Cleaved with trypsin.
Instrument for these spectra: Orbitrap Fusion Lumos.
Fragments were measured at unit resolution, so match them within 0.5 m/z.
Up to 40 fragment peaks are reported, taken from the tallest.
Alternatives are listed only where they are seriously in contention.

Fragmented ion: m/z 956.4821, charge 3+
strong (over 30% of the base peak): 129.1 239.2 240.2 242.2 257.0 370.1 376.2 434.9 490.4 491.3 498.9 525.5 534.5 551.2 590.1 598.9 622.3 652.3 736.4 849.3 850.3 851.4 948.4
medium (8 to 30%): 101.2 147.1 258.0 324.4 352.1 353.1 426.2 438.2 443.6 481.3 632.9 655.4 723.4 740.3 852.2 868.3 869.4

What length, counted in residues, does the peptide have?
The peptide has 25 residues.

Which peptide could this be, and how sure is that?
QNSTHTAQQAELIQQLQVLNMDTQK (confidence 99%)

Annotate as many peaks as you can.
b10++ 534.5
y7 849.3
b9++ 498.9
y6 736.4
y7 iso1 850.3
b11++ 598.9
b6-NH3 652.3
b8++ 434.9
y1-H2O 129.1
y8 948.4
y5 622.3
b5-NH3 551.2
y4 491.3
y3 376.2
y12++ or b7-NH3 723.4
y1 147.1
b8 868.3
b12++ 655.4
a1 101.2
b7 740.3

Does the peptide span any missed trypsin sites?
Count: 0.

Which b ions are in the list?
b7, b8, b9, b10, b11 and b12.

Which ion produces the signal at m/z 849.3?
The peak at m/z 849.3 is y7: the last 7 residues (LNMDTQK), charge 1+.

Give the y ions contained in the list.
y1, y3, y4, y5, y6, y7 and y8.